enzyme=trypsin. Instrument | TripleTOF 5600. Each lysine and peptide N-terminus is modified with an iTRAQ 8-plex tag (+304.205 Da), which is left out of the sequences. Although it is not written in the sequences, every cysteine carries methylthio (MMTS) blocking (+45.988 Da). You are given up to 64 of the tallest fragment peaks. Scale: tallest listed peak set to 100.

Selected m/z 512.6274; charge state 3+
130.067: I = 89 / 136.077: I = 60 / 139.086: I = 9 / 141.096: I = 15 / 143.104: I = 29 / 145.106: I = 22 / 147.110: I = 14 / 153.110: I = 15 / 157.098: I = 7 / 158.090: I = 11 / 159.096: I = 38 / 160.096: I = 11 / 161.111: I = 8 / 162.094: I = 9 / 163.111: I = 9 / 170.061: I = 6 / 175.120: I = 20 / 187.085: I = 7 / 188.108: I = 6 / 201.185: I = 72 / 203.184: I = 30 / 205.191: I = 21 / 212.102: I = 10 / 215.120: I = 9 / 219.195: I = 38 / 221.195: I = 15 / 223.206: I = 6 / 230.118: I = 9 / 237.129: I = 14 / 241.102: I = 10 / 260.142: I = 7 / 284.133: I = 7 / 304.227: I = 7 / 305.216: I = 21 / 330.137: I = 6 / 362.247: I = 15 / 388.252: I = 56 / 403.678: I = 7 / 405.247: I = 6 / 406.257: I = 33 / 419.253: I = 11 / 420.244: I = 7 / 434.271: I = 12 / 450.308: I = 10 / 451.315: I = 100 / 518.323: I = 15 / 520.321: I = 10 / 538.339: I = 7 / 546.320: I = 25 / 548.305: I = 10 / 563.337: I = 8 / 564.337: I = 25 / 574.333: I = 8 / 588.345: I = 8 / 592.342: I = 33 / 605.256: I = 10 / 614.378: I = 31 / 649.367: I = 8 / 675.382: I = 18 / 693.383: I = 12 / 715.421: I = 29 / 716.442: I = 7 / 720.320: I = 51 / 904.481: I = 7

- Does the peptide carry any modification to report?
  Modifications to report: none.

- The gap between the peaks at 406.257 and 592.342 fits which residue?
  The gap amounts to 186.085; the matching residue is tryptophan (W) at residue mass 186.079.

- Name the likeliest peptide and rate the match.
    TWTQTYK	confident

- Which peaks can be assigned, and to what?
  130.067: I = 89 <?> / 136.077: I = 60 <immonium Y> / 139.086: I = 9 <?> / 141.096: I = 15 <?> / 143.104: I = 29 <?> / 145.106: I = 22 <?> / 147.110: I = 14 <?> / 153.110: I = 15 <?> / 157.098: I = 7 <?> / 158.090: I = 11 <?> / 159.096: I = 38 <?> / 160.096: I = 11 <?> / 161.111: I = 8 <?> / 162.094: I = 9 <?> / 163.111: I = 9 <?> / 170.061: I = 6 <?> / 175.120: I = 20 <?> / 187.085: I = 7 <?> / 188.108: I = 6 <?> / 201.185: I = 72 <?> / 203.184: I = 30 <?> / 205.191: I = 21 <?> / 212.102: I = 10 <?> / 215.120: I = 9 <?> / 219.195: I = 38 <?> / 221.195: I = 15 <?> / 223.206: I = 6 <?> / 230.118: I = 9 <?> / 237.129: I = 14 <?> / 241.102: I = 10 <?> / 260.142: I = 7 <?> / 284.133: I = 7 <?> / 304.227: I = 7 <?> / 305.216: I = 21 <?> / 330.137: I = 6 <?> / 362.247: I = 15 <?> / 388.252: I = 56 <?> / 403.678: I = 7 <?> / 405.247: I = 6 <?> / 406.257: I = 33 <b1> / 419.253: I = 11 <?> / 420.244: I = 7 <?> / 434.271: I = 12 <?> / 450.308: I = 10 <?> / 451.315: I = 100 <y1> / 518.323: I = 15 <?> / 520.321: I = 10 <?> / 538.339: I = 7 <?> / 546.320: I = 25 <?> / 548.305: I = 10 <?> / 563.337: I = 8 <?> / 564.337: I = 25 <a2> / 574.333: I = 8 <?> / 588.345: I = 8 <?> / 592.342: I = 33 <b2> / 605.256: I = 10 <?> / 614.378: I = 31 <y2> / 649.367: I = 8 <?> / 675.382: I = 18 <?> / 693.383: I = 12 <b3> / 715.421: I = 29 <y3> / 716.442: I = 7 <?> / 720.320: I = 51 <?> / 904.481: I = 7 <b5-H2O>

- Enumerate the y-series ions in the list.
  y1, y2 and y3.